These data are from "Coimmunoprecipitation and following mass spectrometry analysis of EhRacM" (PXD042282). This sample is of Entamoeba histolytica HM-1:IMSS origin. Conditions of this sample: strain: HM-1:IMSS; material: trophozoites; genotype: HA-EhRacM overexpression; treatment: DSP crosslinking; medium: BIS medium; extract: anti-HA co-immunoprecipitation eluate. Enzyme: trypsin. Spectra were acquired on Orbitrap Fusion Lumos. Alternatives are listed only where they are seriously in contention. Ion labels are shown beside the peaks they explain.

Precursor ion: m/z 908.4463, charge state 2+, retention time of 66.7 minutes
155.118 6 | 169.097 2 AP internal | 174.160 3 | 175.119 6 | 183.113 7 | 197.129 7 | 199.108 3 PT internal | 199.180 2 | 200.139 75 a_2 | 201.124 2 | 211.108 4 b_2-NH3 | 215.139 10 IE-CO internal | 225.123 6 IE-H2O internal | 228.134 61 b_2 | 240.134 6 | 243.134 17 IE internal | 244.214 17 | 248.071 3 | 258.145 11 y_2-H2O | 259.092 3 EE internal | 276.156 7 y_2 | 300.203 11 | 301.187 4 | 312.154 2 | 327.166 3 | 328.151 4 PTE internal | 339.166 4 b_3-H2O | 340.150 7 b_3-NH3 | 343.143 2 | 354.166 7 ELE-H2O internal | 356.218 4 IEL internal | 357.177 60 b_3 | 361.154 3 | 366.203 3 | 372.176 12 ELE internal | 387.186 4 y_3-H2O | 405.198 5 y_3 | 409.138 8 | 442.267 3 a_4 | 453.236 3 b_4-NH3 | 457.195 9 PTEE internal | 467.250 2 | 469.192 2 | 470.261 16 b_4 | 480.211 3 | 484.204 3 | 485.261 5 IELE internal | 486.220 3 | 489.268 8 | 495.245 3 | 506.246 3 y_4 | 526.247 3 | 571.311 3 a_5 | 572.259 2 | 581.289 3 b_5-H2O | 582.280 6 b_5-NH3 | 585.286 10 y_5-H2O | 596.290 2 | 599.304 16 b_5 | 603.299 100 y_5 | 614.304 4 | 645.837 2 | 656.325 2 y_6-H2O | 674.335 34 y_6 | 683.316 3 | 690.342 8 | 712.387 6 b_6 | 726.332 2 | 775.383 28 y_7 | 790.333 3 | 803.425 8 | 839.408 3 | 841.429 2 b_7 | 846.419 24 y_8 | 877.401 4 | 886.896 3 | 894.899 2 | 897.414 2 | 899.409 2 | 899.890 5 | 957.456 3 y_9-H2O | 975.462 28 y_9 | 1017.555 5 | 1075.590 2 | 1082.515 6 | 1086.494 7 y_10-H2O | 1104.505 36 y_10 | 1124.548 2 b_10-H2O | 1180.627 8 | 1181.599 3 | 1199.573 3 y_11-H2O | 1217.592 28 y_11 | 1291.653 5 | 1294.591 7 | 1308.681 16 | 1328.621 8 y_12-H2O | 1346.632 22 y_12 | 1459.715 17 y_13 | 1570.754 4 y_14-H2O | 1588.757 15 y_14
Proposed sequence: NIELELEEATAPTEEK
Reliability: 99%
Chemical formula: C77H126N18O32
Calculated mass: 1814.8786 Da
Precursor mass error: -0.3 ppm
Share of listed intensity explained: 76%
Backbone bonds with an ion: 13 of 15
Organism: Entamoeba histolytica